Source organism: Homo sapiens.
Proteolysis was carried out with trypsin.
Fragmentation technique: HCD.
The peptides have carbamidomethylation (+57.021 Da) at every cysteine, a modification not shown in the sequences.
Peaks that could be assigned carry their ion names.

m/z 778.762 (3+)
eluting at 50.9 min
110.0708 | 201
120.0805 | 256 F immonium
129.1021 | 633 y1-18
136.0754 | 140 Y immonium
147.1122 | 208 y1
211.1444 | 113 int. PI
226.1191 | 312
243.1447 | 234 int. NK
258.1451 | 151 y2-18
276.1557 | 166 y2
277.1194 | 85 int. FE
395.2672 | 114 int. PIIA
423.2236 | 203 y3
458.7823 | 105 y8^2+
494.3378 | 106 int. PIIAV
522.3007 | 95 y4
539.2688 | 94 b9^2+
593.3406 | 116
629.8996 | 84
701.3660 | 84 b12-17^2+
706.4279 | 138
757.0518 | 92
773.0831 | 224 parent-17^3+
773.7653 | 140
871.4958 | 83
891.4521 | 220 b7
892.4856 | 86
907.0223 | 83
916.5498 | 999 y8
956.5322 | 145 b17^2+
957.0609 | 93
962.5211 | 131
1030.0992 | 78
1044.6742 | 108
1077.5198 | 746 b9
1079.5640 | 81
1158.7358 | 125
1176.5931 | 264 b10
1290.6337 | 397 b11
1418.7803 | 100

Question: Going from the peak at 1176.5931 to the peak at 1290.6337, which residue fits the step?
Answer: That is a gap of 114.0406, so it matches asparagine (N) (residue mass 114.0429).

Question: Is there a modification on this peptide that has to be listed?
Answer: No, there is none to report.

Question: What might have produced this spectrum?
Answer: SERYELIADVNKPIIAVFEK
Estimated probability: 99%
Other contenders: -